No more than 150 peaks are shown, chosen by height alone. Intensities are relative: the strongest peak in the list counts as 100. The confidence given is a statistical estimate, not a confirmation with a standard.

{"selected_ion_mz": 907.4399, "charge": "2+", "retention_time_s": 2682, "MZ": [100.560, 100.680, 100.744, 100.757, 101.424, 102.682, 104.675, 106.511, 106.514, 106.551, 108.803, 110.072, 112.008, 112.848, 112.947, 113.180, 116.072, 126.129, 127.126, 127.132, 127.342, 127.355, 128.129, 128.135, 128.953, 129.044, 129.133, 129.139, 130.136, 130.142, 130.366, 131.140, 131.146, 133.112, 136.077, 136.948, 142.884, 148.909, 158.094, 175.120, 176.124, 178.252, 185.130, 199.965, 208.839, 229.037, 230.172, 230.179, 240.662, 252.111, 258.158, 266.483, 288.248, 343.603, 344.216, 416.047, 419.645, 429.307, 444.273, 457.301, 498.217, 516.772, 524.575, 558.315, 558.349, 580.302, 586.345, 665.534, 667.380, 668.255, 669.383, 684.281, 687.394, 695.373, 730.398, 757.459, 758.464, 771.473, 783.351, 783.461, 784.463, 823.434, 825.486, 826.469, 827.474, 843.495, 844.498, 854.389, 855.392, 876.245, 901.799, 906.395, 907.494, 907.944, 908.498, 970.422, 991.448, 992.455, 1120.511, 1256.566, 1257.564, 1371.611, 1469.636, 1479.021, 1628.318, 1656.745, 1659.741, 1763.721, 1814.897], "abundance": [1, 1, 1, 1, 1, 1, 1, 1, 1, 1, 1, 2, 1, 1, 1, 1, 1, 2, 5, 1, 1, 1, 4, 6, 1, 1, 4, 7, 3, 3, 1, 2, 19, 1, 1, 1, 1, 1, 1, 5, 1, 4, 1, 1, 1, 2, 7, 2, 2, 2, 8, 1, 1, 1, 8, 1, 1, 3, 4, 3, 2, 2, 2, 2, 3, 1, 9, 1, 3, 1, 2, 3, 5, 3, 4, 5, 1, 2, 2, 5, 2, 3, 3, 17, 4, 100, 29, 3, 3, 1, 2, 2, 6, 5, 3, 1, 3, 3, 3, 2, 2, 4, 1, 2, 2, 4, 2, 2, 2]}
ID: (+229.16)-VDNHQHAVGEC(+57.02)YR
P(correct): 0.90
Molecular formula: C73[13C]4H117N24[15N]O24S | Theoretical neutral mass: 1812.8529 Da | Mass error: +6.8 ppm | Explained intensity: 26% | Cleavages seen: 9 of 12 | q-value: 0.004 | Protein's organism: Desulfitobacterium hafniense
Annotation: y1 175.12 | y3 498.22 | y5 684.28 | y6 783.35 | y7 854.39 | y8 991.45 | y10 1256.57 | b2 444.27 | b3 558.32 | b4 695.37 | b5 823.43 | y1-NH3 158.09 | a4 667.38 | H immonium 110.07 | Y immonium 136.08 | tag ion 230.17 | tag reporter 126.13 | tag reporter 127.13 | tag reporter 127.13 | tag reporter 128.13 | tag reporter 128.14 | tag reporter 129.13 | tag reporter 129.14 | tag reporter 130.14 | tag reporter 130.14 | tag reporter 131.14 | tag reporter 131.15 | y1 13C 176.12 | y8 13C 992.46 | y10 13C 1257.56

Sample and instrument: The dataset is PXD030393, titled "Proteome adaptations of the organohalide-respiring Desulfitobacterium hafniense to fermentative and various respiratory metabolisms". The sample was obtained from Desulfitobacterium hafniense DCB-2. Sample details: strain: DCB-2; material: cells; extract: OFF-Gel peptide fraction; fraction: 07. Enzyme used for proteolysis: trypsin. Setup: Orbitrap Fusion Lumos, HCD.